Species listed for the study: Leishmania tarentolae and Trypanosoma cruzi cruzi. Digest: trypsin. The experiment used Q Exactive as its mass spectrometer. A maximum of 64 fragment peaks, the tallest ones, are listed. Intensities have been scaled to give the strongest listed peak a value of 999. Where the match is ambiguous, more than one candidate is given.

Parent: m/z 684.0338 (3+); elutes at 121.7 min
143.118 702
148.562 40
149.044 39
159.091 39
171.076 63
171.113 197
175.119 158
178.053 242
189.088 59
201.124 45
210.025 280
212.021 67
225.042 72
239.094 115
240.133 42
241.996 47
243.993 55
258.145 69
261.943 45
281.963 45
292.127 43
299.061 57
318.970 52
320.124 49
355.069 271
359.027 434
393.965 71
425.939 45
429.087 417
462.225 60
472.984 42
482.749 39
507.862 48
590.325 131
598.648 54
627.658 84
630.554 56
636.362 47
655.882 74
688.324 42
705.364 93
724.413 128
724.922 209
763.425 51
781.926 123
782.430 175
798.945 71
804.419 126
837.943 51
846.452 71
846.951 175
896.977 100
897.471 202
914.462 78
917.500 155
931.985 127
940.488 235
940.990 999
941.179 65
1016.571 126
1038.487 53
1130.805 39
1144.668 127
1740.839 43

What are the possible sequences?
AVSTEDGFVKVLVDKATDR
P(correct): 99%

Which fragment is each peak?
a2: 143.118
y17 2+: 940.488
y13 2+ 13C: 724.922
y16 2+ 13C: 897.471
b2: 171.113
y14 2+ 13C: 782.430
y1: 175.119
y8: 917.500
y5: 590.325
y13 2+: 724.413
y17-NH3 2+: 931.985
y10: 1144.668
y7: 804.419
y9: 1016.571
y14 2+: 781.926
y16 2+: 896.977
y15 2+: 846.452
b3: 258.145
y4: 462.225
y15-NH3 2+: 837.943
internal-DGF: 320.124
y6-NH3: 688.324
b3-H2O: 240.133

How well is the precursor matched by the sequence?
+2.6 ppm, based on a calculated m/z of 684.0320.

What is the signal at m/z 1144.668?
Assignment for m/z 1144.668: y10, i.e. the last 10 residues (KVLVDKATDR), charge 1+.